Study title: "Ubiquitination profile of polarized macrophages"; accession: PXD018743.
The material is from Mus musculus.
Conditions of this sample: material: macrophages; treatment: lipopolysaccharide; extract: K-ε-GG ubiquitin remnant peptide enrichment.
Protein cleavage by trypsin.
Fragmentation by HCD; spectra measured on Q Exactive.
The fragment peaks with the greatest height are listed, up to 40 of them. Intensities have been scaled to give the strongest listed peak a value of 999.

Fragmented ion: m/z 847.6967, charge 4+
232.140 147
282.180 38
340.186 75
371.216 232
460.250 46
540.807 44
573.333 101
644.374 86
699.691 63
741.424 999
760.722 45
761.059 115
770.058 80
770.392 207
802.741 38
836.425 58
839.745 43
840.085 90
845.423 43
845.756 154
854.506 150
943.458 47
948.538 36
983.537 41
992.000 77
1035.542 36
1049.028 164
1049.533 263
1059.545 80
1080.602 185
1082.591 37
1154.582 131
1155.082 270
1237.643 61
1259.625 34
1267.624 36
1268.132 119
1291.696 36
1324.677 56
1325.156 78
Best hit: VLLSLEHGVW(diox)APNLHFHNPNPEIPALLDGR [long shot, 35%]
Measured neutral mass: 3386.758 Da
Fragment annotation: 232.140: y2+ | 460.250: y4+ | 573.333: y5+ | 644.374: y6+ | 741.424: y7+ | 371.216: y7++ | 854.506: y8+ | 983.537: y9+ | 1080.602: y10+ | 540.807: y10++ | 1291.696: y12+ | 845.423: y15++ | 948.538: b9+ | 1237.643: b11+ | 992.000: b17++ | 1049.028: b18++ | 699.691: b18+++ | 1154.582: b20++ | 770.058: b20+++ | 1267.624: b22++ | 836.425: y15-H2O++ | 282.180: internal IPA | 340.186: internal PEI | 770.392: b20+++ isotope | 1049.533: b18++ isotope | 1155.082: b20++ isotope